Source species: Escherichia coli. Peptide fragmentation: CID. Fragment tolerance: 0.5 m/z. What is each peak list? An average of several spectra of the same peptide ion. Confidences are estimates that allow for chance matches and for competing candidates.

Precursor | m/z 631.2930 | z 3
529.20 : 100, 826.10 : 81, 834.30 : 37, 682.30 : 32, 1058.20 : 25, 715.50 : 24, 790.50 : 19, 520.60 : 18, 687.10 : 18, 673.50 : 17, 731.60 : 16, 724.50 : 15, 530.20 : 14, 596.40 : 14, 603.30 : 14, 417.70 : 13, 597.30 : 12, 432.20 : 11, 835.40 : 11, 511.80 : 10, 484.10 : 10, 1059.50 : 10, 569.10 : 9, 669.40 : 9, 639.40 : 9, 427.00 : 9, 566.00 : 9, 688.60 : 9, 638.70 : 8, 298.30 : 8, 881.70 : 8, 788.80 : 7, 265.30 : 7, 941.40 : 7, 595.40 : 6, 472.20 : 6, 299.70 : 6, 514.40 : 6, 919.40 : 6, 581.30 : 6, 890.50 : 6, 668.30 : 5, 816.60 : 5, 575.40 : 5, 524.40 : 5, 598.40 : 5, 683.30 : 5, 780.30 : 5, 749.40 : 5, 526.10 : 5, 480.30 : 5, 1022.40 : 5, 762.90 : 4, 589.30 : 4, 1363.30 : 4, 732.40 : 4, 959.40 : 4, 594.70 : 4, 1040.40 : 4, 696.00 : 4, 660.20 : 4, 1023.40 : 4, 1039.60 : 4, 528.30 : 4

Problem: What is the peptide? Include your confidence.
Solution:
#1 EWEGLQDTVFASPPC[Carbamidomethyl]R (0.99)

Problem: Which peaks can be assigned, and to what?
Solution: y3 at 432.20 | y4 at 529.20 | y4(2+) at 265.30 | y6 at 687.10 | y7 at 834.30 | y7(2+) at 417.70 | y10(2+) at 575.40 | y11(2+) at 639.40 | y12(2+) at 696.00 | y13(2+) at 724.50 | y14(2+) at 788.80 | y15(2+) at 881.70 | b8 at 959.40 | b8(2+) at 480.30 | b9 at 1058.20 | b10(2+) at 603.30 | b11(2+) at 638.70 | b12(2+) at 682.30 | y13-H2O(2+) at 715.50 | b3-H2O at 427.00 | b4-H2O at 484.10 | b8-H2O at 941.40 | b9-H2O at 1040.40 | b9-H2O(2+) at 520.60 | b12-H2O(2+) at 673.50 | y4 13C at 530.20 | y7 13C at 835.40

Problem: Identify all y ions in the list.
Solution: y3, y4, y6, y7, y10, y11, y12, y13, y14 and y15.

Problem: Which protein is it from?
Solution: DNA-binding transcriptional regulator BolA (bolA, P0ABE2), residues 84 to 99.

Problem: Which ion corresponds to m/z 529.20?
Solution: What appears at m/z 529.20 is y4, namely the last 4 residues (PPCR), charge 1+.

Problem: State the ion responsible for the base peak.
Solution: The signal at m/z 529.20 is annotated y4: the last 4 residues (PPCR), charge 1+.